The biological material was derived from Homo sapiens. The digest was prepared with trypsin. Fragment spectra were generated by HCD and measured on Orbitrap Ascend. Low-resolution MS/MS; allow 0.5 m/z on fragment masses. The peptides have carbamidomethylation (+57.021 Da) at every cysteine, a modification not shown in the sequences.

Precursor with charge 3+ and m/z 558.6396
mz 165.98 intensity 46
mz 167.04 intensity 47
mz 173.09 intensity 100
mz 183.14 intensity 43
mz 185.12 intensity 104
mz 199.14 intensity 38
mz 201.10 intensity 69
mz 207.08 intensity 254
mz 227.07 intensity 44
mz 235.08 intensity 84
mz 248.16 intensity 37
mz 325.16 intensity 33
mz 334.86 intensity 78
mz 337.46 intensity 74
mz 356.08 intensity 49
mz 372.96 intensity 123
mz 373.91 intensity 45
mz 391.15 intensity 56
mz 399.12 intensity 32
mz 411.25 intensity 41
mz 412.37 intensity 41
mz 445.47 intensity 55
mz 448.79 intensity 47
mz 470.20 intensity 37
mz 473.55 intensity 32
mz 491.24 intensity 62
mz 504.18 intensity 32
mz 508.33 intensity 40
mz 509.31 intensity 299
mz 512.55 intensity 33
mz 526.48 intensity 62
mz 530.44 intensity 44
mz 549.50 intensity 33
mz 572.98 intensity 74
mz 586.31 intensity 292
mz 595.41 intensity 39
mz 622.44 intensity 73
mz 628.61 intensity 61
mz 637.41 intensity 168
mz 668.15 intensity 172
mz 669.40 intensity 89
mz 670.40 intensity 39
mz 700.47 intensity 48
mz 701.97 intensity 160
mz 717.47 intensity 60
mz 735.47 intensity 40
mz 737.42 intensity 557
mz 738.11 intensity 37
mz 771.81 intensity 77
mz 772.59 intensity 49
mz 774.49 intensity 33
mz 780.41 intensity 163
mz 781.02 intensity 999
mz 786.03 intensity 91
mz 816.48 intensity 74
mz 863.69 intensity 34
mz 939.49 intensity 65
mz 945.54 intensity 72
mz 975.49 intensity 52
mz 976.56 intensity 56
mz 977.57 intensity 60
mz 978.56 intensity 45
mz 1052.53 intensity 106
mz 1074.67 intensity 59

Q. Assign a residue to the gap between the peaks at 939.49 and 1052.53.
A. It works out to 113.04, which fits leucine or isoleucine (L/I) (residue mass 113.08).

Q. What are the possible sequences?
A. LSAEER[Label:13C(6)15N(4)]DQLLPNLR[Label:13C(6)15N(4)] [99%]

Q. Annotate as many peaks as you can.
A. y(13)++ 781.02 | y(12)++ 737.42 | y(4) 509.31 | y(3)++ 207.08 | y(10)++ 637.41 | y(11)++ 701.97 | b(9) 1052.53 | y(1) 185.12 | a(2) 173.09 | y(9)++ 572.98 | y(5) 622.44 | b(2) 201.10 | b(8) 939.49 | y(6)-H2O 717.47 | b(2)-H2O 183.14 | y(6) 735.47 | b(8)++ 470.20 | y(7) 863.69

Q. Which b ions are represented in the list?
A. b2, b8 and b9.

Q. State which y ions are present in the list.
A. y1, y3, y4, y5, y6, y7, y9, y10, y11, y12 and y13.

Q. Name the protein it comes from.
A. Pterin-4-alpha-carbinolamine dehydratase (PCBD1, P61457), residues 8 to 21.